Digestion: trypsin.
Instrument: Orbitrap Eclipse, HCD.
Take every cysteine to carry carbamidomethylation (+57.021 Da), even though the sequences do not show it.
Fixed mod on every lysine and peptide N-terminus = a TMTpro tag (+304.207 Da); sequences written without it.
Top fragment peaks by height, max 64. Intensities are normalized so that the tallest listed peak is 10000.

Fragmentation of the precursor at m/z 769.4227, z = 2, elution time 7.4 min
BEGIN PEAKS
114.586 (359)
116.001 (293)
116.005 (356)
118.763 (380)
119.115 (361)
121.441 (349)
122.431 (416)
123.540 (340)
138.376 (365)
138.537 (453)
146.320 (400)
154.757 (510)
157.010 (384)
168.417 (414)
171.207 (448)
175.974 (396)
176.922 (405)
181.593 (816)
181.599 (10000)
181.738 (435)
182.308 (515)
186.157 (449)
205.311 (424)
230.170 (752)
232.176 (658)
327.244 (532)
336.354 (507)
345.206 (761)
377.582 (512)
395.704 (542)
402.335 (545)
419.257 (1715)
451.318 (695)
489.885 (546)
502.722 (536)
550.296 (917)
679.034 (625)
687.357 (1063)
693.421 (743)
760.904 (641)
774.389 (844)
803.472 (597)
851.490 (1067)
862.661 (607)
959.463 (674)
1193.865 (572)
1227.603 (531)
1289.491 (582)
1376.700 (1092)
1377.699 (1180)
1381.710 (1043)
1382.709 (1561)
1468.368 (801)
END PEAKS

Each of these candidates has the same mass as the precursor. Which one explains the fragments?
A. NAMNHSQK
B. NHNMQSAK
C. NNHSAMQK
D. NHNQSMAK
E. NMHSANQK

The answer is E, NMHSANQK. Match counts for b and y ions: 4 for A, 2 for B, 3 for C, 2 for D and 8 for E.

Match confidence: 99%
Fragment matches: y1 451.318 | y3 693.421 | y5 851.490 | b1 419.257 | b2 550.296 | b3 687.357 | b4 774.389 | b6 959.463 | precursor-NH3++ 760.904